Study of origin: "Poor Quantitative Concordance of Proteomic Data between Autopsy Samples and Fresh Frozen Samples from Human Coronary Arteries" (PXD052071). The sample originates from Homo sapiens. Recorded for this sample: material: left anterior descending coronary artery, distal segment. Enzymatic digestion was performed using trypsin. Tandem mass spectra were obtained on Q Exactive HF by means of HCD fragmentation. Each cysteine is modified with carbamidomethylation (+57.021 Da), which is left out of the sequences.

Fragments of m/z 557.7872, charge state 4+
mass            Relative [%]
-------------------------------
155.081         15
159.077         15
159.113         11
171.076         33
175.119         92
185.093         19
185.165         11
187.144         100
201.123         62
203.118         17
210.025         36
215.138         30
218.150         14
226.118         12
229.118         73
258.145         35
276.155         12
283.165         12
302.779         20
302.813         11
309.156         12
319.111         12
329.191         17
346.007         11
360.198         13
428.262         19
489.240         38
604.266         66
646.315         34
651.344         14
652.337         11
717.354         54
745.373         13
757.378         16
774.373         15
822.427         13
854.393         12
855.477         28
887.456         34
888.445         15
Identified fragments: 175.119: y1, 360.198: y3, 489.240: y4, 604.266: y5, 717.354: y6, 855.477: b7
Match: RQIENTLKEGNDILDEANR
ID confidence: 90%
Modified residues: none; Molecular formula: C91H154N30O35; Calculated monoisotopic mass: 2227.1193 Da; Mass error: +0.2 ppm; Backbone bonds with an ion: 6 of 18; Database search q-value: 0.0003; Measured neutral mass: 2227.120 Da; Order taken from the database: R1-L7, K8-I13, A17-N18